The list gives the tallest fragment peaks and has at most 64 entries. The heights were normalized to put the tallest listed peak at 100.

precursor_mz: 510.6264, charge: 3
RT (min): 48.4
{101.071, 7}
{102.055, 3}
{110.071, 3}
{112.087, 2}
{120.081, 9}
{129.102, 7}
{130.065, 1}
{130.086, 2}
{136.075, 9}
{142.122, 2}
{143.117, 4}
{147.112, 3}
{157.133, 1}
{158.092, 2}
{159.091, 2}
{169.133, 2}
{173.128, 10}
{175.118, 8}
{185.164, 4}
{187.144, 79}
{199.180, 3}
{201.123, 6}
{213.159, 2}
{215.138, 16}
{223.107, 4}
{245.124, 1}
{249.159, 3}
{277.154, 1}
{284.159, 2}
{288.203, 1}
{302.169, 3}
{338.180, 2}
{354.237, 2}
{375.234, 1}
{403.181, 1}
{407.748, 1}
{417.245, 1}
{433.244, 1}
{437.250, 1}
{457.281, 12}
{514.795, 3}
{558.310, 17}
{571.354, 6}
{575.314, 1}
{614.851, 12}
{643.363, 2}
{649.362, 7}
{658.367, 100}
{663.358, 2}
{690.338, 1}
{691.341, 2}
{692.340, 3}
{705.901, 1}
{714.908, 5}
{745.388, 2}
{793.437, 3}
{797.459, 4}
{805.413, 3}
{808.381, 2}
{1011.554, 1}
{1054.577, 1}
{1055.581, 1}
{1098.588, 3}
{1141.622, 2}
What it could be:
  TLSLSN(+0.98)VSRPVLSR | 99%
Monoisotopic mass: 1528.8573 Da; Share of listed intensity explained: 76%; Source protein: ATP-citrate synthase (LOC116302957, A0A6P8IMK3); Order not fixed by the main ion series: S8-R9, P10-V11, L12-S13
Peak labels: 658.367 is y12^2, 187.144 is a2, 558.310 is y10^2, 215.138 is b2, 614.851 is y11^2, 457.281 is y8^2, 173.128 is int. LS-CO, 175.118 is y1, 649.362 is y12-H2O^2, 201.123 is int. LS, 571.354 is y5, 714.908 is y13^2, 797.459 is y7-NH3, 185.164 is int. VL-CO, 514.795 is y9^2, 1098.588 is y10-NH3, 302.169 is b3, 284.159 is b3-H2O, 112.087 is imm(R-NH3), 158.092 is y1-NH3, 213.159 is int. VL, 403.181 is int. SLSN(+0.98), 407.748 is y7^2, 705.901 is y13-H2O^2, 375.234 is y3, 245.124 is y2-NH3, 1011.554 is y9-NH3

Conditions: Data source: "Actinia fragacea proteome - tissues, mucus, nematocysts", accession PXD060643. The origin of the sample is Actinia fragacea. Proteolysis: trypsin. Source instrument: Q Exactive HF.